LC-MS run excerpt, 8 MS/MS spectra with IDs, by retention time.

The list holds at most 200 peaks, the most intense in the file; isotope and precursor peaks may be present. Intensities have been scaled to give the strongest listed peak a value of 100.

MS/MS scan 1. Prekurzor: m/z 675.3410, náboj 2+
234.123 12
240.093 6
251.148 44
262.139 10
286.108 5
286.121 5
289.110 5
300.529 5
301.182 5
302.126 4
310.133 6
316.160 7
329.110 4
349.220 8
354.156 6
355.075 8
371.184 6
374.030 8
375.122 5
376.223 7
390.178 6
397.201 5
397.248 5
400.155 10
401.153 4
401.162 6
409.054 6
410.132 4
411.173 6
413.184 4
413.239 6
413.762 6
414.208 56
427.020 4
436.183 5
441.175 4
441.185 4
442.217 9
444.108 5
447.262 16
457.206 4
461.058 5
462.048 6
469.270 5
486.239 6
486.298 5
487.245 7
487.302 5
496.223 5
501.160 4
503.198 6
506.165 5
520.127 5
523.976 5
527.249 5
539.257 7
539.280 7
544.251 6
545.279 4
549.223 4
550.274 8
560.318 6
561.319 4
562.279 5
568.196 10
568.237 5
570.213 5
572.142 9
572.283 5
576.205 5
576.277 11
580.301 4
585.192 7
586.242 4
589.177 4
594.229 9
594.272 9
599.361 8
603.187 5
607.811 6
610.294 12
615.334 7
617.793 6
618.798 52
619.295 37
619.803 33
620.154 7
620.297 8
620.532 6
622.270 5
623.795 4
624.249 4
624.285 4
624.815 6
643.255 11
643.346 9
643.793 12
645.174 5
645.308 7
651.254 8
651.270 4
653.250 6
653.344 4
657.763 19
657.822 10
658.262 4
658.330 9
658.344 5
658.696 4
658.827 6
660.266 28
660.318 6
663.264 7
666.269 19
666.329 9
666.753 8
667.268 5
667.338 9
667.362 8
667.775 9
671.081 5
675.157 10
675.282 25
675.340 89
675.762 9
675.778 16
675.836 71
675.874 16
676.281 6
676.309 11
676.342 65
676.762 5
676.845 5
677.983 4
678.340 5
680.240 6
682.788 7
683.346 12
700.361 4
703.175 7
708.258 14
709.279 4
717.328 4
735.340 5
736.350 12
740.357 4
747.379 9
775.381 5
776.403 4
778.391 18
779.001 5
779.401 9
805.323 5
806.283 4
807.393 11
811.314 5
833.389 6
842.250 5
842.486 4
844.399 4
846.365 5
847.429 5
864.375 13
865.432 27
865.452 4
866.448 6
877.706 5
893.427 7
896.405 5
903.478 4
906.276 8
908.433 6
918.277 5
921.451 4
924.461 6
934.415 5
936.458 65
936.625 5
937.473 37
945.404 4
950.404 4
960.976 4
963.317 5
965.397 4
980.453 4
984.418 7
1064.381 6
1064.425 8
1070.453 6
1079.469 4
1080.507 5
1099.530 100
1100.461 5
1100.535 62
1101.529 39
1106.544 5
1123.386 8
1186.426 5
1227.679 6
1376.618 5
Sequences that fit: {"LHYASYEPTIR": "99%"}
Modified residues: none | Intensity explained: 32% | Cleavages seen: 7 of 10 | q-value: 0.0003 | Residues whose order the peaks leave open: P8-R11
Marked peaks: 1099.53 y9, 675.34 prec^2+, 675.84 prec^2+ isotope, 1100.54 y9 isotope, 414.21 b3, 618.80 y10^2+, 251.15 b2, 1101.53 y9 2nd isotope, 619.30 y10^2+ isotope, 865.43 y7, 864.38 b7, 666.33 prec-H2O^2+, 550.27 y9^2+, 615.33 y5, 486.30 y4, 847.43 y7-H2O, 572.28 b5, 846.37 b7-H2O, 469.27 y4-NH3, 735.34 b6, 717.33 b6-H2O

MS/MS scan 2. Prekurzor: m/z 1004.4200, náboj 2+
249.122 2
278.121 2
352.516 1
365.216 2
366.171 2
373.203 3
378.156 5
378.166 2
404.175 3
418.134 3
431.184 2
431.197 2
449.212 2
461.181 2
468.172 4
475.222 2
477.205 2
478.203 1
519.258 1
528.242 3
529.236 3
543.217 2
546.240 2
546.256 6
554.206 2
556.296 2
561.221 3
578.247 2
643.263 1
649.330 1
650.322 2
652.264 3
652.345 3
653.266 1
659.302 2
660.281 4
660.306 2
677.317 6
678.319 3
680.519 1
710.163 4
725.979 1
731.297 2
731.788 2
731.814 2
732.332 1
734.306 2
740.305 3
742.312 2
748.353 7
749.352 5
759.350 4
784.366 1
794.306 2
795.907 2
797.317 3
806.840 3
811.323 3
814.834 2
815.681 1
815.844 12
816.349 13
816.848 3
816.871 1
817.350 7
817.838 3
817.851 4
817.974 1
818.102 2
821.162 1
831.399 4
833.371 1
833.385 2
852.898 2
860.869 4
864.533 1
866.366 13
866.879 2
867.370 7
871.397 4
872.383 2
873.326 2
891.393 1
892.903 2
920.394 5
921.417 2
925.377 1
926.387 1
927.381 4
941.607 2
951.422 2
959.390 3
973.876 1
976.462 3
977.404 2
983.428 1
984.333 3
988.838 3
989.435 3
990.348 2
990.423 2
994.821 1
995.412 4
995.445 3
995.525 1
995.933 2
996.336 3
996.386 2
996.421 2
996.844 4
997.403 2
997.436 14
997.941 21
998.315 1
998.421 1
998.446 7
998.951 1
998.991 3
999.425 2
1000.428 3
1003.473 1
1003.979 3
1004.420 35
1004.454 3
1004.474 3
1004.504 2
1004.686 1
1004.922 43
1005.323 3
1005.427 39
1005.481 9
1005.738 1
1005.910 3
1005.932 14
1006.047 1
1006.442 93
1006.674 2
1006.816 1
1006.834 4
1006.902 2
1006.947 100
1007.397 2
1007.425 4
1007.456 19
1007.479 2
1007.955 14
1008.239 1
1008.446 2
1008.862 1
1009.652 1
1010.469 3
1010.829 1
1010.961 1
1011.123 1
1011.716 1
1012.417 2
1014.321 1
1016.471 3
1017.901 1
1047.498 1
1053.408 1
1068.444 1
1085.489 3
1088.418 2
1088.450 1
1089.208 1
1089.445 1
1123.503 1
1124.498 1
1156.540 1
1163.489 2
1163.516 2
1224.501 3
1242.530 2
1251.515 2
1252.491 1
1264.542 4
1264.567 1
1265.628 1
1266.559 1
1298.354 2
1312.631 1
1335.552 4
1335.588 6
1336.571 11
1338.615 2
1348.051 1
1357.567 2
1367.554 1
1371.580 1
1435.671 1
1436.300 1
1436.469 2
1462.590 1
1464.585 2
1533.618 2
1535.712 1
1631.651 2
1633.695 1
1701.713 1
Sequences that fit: {"FETPAPNYYNASVSC(+57.02)C(+57.02)K": "90%"}
Modified residues: carbamidomethylation on C15 and carbamidomethylation on C16 | Intensity explained: 10% | Cleavages seen: 10 of 16 | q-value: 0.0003 | Residues whose order the peaks leave open: F1-E2, P6-N7, N10-A11, S12-V13, S14-C15, C16-K17
Marked peaks: 866.37 y15^2+, 816.35 y14^2+ isotope, 815.84 y14^2+, 546.26 b5, 995.41 prec-H2O^2+, 816.85 y14^2+ 2nd isotope, 740.31 y6, 528.24 b5-H2O, 806.84 y14-H2O^2+, 378.17 b3, 995.93 prec-NH3^2+, 794.31 y7-NH3, 1251.52 y10, 731.81 y12^2+, 475.22 b4, 554.21 y4, 249.12 a2, 1533.62 y13, 1088.45 y9, 1089.45 y9 isotope, 1462.59 y12, 925.38 y8, 1701.71 b15, 926.39 y8 isotope

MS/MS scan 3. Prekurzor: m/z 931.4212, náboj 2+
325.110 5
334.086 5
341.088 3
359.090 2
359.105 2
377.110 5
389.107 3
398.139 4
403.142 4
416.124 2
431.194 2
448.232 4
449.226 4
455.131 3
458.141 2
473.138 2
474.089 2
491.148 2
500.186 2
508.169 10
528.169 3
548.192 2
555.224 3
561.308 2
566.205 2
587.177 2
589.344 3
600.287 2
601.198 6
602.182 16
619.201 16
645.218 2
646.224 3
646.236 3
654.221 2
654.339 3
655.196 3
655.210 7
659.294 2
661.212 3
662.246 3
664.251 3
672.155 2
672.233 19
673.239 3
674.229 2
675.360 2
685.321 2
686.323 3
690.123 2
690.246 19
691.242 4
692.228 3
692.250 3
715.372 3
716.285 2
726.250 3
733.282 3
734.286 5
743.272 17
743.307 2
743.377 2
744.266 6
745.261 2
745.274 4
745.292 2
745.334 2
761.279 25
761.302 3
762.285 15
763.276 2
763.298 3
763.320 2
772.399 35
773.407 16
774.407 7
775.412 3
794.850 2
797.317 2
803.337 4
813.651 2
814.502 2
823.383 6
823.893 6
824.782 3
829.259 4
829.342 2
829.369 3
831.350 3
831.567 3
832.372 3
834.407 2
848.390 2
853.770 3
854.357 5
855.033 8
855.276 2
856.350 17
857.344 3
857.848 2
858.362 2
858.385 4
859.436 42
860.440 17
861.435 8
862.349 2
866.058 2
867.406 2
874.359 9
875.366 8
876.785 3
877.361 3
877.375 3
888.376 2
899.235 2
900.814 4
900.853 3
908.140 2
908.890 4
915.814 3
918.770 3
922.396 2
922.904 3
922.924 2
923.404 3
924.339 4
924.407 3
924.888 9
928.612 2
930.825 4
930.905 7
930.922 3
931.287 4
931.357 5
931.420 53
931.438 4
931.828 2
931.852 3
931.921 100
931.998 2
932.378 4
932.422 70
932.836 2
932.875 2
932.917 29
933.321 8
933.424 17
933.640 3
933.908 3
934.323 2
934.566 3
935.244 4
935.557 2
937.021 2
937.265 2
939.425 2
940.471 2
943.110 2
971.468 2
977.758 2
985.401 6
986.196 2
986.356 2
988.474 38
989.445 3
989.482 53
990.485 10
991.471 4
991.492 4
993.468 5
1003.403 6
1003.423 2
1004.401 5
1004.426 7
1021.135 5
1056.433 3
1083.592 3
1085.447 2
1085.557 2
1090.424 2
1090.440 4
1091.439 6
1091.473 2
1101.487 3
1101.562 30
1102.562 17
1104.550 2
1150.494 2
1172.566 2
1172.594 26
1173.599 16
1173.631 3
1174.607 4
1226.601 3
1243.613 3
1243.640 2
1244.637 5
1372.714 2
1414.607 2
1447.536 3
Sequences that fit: {"ESC(+57.02)GGQAAIESPNLC(+57.02)LR": "99%"}
Modified residues: carbamidomethylation on C3 and carbamidomethylation on C15 | Intensity explained: 44% | Cleavages seen: 12 of 16 | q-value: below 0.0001 | Residues whose order the peaks leave open: E1-S2, C15-R17
Marked peaks: 931.42 prec^2+, 859.44 y7, 988.47 y8, 772.40 y6, 1101.56 y9, 1172.59 y10, 761.28 b8, 690.25 b7, 672.23 b7-H2O, 743.27 b8-H2O, 1102.56 y9 isotope, 856.35 b9-H2O, 860.44 y7 isotope, 619.20 b6, 602.18 b6-NH3, 1173.60 y10 isotope, 773.41 y6 isotope, 762.29 b8 isotope, 874.36 b9, 875.37 b9 isotope, 774.41 y6 2nd isotope, 985.40 b10-H2O, 823.38 y15^2+, 1003.40 b10, 601.20 b6-H2O, 744.27 b8-NH3, 1091.44 b11 isotope, 1004.40 b10 isotope, 377.11 b3, 858.39 y16-NH3^2+, 1090.44 b11, 448.23 y3, 1174.61 y10 2nd isotope, 745.27 b8-NH3 isotope, 775.41 y6 3rd isotope, 733.28 a8, 1226.60 y11-NH3, 662.25 a7, 673.24 b7-H2O isotope, 561.31 y4, 675.36 y5, 922.92 prec-NH3^2+, 743.38 y14^2+, 971.47 y8-NH3, 359.11 b3-H2O, 491.15 b5, 431.19 y3-NH3, 1243.64 y11, 1414.61 b14, 416.12 b4-H2O, 473.14 b5-H2O

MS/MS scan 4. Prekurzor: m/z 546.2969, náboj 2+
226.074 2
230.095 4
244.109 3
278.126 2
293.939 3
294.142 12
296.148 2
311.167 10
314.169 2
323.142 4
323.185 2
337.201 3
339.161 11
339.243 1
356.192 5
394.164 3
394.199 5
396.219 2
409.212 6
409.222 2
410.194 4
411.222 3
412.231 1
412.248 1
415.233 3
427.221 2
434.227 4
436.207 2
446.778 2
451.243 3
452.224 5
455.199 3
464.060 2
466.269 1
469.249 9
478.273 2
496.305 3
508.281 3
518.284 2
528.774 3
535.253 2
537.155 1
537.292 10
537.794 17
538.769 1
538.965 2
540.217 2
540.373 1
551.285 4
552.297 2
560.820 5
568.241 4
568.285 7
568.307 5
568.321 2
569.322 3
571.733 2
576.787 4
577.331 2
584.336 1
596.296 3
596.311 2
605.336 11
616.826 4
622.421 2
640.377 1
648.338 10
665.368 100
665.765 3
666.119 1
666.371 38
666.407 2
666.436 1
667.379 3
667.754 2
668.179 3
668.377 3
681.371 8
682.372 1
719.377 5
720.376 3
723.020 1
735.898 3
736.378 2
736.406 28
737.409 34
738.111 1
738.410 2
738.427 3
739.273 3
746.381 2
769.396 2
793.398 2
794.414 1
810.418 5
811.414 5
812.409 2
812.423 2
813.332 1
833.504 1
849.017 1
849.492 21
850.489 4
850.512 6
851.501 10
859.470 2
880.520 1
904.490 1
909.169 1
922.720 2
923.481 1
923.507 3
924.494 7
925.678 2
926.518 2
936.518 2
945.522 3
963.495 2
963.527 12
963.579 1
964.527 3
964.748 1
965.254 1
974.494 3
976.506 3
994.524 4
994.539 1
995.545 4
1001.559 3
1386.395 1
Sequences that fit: {"QNIAPVFFR": "99%"}
Modified residues: none | Intensity explained: 50% | Cleavages seen: 6 of 8 | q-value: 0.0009 | Residues whose order the peaks leave open: F7-R9
Marked peaks: 665.37 y5, 666.37 y5 isotope, 736.41 y6, 849.49 y7, 537.79 prec-NH3^2+, 963.53 y8, 605.34 b6-H2O, 339.16 b3-NH3, 537.29 prec-H2O^2+, 648.34 y5-NH3, 469.25 y3, 719.38 y6-NH3, 452.22 y3-NH3, 356.19 b3, 410.19 b4-NH3, 551.29 y4-NH3, 850.49 y7 isotope, 964.53 y8 isotope, 451.24 y3-H2O, 667.38 y5 2nd isotope, 720.38 y6-NH3 isotope, 427.22 b4, 396.22 int(NIAP), 568.32 y4, 409.22 b4-H2O

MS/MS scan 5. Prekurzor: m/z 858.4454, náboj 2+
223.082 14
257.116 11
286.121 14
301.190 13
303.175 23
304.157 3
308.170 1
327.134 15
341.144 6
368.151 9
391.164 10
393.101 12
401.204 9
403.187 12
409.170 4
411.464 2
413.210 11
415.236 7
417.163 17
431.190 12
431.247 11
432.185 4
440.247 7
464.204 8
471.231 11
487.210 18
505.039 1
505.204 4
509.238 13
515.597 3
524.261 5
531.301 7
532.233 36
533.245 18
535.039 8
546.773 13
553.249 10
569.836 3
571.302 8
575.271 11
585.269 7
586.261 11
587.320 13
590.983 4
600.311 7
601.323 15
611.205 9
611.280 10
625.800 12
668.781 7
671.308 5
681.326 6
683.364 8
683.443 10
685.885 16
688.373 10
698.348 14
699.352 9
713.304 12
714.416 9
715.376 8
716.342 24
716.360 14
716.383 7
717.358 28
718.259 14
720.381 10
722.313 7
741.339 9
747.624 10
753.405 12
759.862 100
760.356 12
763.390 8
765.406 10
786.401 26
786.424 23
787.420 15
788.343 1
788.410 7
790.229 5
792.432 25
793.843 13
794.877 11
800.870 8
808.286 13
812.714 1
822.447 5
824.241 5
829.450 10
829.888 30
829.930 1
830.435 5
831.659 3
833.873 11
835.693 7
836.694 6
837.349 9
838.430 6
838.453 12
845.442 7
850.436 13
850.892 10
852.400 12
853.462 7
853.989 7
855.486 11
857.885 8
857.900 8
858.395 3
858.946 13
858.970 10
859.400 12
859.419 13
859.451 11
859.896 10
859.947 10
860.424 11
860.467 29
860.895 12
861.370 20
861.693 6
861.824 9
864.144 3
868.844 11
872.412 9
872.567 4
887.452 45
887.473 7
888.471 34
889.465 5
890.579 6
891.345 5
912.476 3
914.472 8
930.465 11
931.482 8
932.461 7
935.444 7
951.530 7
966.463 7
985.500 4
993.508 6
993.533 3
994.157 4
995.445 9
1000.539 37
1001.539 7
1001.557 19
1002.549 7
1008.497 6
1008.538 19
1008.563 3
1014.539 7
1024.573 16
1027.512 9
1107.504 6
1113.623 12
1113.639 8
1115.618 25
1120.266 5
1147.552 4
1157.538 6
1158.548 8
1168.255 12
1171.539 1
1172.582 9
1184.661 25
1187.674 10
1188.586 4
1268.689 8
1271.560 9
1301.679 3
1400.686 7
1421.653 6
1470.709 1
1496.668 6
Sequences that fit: {"DPAFTALLTAQGQVQR": "99%"}
Modified residues: none | Intensity explained: 20% | Cleavages seen: 9 of 15 | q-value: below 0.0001 | Residues whose order the peaks leave open: D1-F4, G12-V14, Q15-R16
Marked peaks: 887.45 y8, 1000.54 y9, 532.23 b5, 792.43 y15-NH3^2+, 1184.66 y11, 303.18 y2, 786.42 y7, 787.42 y7 isotope, 698.35 b7-H2O, 716.36 b7, 587.32 y5, 431.19 b4, 413.21 int(QGQV), 829.45 b8, 699.35 b7-H2O isotope, 715.38 y6, 1113.64 y10, 1268.69 y12-NH3, 1002.55 y9 2nd isotope, 585.27 b6-H2O, 716.38 y6 isotope, 1001.54 y9 isotope, 912.48 b9-H2O

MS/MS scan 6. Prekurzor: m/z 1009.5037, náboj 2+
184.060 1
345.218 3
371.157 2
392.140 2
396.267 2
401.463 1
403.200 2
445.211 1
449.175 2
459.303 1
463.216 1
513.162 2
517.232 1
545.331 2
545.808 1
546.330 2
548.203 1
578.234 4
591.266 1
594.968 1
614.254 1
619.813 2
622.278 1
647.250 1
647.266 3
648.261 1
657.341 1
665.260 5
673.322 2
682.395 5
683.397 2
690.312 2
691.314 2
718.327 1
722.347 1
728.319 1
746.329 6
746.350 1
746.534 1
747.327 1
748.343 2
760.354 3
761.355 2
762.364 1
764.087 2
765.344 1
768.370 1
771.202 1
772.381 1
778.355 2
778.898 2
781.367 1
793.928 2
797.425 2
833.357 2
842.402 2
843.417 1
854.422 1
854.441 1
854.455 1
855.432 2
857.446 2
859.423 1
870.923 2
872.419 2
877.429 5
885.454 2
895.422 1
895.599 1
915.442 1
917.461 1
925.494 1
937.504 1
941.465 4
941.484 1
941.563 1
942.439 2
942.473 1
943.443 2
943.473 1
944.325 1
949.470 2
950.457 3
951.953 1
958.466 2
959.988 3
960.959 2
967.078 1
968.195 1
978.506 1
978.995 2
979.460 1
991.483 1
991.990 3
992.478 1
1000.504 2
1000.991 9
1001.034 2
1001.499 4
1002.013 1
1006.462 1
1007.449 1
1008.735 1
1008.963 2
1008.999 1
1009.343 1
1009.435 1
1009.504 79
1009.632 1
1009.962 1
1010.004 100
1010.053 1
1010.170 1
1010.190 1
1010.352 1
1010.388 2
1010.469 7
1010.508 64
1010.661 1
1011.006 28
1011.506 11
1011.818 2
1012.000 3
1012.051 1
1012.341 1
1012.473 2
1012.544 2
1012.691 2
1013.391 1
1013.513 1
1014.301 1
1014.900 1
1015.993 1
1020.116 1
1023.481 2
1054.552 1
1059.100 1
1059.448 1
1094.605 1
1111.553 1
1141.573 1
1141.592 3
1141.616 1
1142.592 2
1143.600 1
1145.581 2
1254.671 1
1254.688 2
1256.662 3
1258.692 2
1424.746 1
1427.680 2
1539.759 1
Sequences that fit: {"VSFEDSVISLSGDHSIIGR": "99%"}
Modified residues: none | Intensity explained: 49% | Cleavages seen: 13 of 18 | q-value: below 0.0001 | Residues whose order the peaks leave open: S2-E4, S15-I16, I17-R19
Marked peaks: 1010.00 prec^2+ isotope, 1009.50 prec^2+, 1000.99 prec-NH3^2+, 746.33 b7-H2O, 682.40 y6, 877.43 b8, 665.26 b6, 1001.50 prec-NH3^2+ isotope, 941.47 y9, 578.23 b5, 345.22 y3, 647.27 b6-H2O, 959.99 y18^2+, 1141.59 y11, 1000.50 prec-H2O^2+, 392.14 int(FED), 1142.59 y11 isotope, 545.33 y5, 797.43 y7, 683.40 y6 isotope, 1254.69 y12, 463.22 b4, 747.33 b7-H2O isotope, 854.44 y8, 1143.60 y11 2nd isotope, 1054.55 y10, 859.42 b8-H2O, 445.21 b4-H2O

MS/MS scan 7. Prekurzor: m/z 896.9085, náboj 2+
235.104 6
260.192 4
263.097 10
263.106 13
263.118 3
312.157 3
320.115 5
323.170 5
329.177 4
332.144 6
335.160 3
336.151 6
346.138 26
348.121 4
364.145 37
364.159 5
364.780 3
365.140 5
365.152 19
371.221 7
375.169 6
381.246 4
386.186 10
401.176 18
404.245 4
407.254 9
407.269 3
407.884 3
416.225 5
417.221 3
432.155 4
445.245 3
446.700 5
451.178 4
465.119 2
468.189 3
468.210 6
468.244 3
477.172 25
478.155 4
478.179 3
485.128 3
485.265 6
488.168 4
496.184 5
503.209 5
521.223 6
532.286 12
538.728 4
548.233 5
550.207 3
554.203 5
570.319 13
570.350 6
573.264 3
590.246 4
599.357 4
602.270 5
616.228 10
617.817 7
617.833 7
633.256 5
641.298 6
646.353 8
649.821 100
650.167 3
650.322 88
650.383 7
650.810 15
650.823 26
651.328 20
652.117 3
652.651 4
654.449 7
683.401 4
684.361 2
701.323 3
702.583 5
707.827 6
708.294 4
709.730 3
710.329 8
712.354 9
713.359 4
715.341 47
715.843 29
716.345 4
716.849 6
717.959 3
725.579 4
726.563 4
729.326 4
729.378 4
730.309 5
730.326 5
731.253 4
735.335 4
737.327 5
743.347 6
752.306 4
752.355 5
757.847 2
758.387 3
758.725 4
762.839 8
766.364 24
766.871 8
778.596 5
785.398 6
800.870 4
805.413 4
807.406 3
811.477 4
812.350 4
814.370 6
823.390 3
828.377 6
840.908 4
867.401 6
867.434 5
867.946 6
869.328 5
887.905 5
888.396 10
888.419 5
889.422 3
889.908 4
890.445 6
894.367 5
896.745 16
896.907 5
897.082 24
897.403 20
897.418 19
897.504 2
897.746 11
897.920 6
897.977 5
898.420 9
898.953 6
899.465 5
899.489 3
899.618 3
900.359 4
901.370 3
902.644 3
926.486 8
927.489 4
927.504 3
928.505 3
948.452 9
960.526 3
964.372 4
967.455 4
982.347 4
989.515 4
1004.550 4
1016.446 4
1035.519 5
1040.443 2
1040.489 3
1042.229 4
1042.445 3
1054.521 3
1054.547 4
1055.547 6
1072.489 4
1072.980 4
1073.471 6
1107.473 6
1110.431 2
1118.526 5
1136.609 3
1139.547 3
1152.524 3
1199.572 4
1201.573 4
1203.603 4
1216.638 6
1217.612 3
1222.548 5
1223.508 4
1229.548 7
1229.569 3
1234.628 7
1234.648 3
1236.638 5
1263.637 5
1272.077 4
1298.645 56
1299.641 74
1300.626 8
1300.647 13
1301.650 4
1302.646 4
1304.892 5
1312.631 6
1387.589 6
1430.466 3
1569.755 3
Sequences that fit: {"DFTMPM(+15.99)QDQLYFIK": "99%"}
Modified residues: oxidation on M6 | Intensity explained: 44% | Cleavages seen: 11 of 13 | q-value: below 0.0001 | Residues whose order the peaks leave open: D1-F2, I13-K14
Marked peaks: 649.82 y10^2+, 650.32 y10^2+ isotope, 1299.64 y10 isotope, 1298.65 y10, 715.34 y11^2+, 364.15 b3, 715.84 y11^2+ isotope, 346.14 b3-H2O, 650.82 y10^2+ 2nd isotope, 477.17 b4-H2O, 651.33 y10^2+ 3rd isotope, 570.32 y4, 1300.65 y10 2nd isotope, 888.40 prec-NH3^2+, 616.23 int(PM(+15.99)QDQ), 263.10 b2, 407.25 y3, 926.49 y7, 617.82 y10-CH4SO^2+, 1234.63 y10-CH4SO, 716.85 y11^2+ 3rd isotope, 235.10 a2, 336.15 a3, 641.30 y10-NH3^2+, 896.91 prec^2+, 887.91 prec-H2O^2+, 982.35 b8, 1201.57 y9, 683.40 y5, 260.19 y2, 1301.65 y10 3rd isotope, 1054.55 y8, 1223.51 b10, 716.35 y11^2+ 2nd isotope, 927.49 y7 isotope, 478.18 b4-H2O isotope

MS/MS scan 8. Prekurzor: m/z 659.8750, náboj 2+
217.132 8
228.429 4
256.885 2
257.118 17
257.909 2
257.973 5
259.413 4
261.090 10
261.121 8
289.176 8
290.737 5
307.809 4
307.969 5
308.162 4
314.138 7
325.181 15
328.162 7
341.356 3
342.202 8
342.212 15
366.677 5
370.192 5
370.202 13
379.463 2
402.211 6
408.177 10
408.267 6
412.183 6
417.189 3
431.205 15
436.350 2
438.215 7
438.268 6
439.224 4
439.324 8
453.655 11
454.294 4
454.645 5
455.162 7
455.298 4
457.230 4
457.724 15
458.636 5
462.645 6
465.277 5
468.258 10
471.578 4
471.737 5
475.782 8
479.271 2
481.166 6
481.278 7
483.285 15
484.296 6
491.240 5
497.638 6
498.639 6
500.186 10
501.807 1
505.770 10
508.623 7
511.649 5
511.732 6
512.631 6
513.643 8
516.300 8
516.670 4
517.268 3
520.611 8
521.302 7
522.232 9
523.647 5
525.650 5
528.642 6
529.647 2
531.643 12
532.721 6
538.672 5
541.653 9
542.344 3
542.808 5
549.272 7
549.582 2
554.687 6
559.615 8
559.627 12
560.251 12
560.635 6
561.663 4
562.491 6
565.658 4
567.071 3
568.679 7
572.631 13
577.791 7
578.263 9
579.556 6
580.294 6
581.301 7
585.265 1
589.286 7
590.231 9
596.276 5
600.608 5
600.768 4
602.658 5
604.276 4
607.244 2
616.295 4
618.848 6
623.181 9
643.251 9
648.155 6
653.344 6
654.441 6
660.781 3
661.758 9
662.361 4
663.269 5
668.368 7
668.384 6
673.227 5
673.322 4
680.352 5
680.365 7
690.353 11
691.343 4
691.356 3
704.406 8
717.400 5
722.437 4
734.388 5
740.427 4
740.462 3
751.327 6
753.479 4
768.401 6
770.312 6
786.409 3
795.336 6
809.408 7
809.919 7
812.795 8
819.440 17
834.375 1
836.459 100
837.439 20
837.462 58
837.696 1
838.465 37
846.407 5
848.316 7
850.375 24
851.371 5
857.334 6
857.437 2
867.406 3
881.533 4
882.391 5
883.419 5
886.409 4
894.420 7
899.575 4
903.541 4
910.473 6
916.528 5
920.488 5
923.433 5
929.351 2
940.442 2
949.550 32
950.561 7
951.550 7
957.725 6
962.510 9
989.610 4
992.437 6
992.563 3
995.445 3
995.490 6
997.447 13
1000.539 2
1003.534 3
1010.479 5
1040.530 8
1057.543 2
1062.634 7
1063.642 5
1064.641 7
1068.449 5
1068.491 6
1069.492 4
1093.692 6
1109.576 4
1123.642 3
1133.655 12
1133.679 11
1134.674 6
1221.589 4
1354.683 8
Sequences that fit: {"GQAIIPAFNFLK": "99%"}
Modified residues: none | Intensity explained: 26% | Cleavages seen: 6 of 11 | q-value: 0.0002 | Residues whose order the peaks leave open: G1-Q2, P6-A7, N9-K12
Marked peaks: 836.46 y7, 837.46 y7 isotope, 838.47 y7 2nd isotope, 949.55 y8, 819.44 y7-NH3, 257.12 b3, 483.29 b5, 342.21 a4, 370.20 b4, 1133.68 y10, 690.35 int(PAFNFL), 1062.63 y9, 521.30 y4, 950.56 y8 isotope, 668.38 y5, 1134.67 y10 isotope, 465.28 b5-H2O, 1063.64 y9 isotope, 455.30 a5, 691.36 int(PAFNFL) isotope

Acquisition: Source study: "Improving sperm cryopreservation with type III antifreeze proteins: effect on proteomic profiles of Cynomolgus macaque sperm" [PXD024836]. Sample conditions: organism: Macaca fascicularis; material: sperm. The proteins had been digested by trypsin. For these measurements the instrument was timsTOF Pro.